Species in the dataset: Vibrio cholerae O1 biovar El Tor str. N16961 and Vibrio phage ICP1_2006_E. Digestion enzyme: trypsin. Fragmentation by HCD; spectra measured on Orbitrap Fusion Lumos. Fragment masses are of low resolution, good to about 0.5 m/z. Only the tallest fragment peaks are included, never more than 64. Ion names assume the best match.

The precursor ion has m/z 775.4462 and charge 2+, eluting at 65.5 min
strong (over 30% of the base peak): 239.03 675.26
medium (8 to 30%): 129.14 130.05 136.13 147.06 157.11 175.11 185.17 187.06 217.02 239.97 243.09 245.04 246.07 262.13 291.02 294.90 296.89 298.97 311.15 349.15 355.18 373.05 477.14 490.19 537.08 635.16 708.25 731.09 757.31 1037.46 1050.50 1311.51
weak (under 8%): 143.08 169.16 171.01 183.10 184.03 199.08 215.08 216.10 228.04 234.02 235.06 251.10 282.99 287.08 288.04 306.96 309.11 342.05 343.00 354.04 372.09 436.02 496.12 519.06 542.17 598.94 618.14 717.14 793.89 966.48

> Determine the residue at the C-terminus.
K, lysine.

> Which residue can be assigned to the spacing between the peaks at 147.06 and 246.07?
The match is valine (V): gap 99.01, residue mass 99.07.

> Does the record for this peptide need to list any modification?
No modification to report.

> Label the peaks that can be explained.
m/z 147.06: y1
m/z 246.07: y2
m/z 490.19: y4
m/z 966.48: y8
m/z 1037.46: y9
m/z 185.17: b2
m/z 298.97: b4
m/z 228.04: y2-H2O
m/z 157.11: a2
m/z 372.09: a5

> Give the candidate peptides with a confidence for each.
1) IAGGTIASFNKPFVK (prob. 99%)

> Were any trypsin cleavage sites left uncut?
None.

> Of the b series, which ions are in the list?
b2 and b4.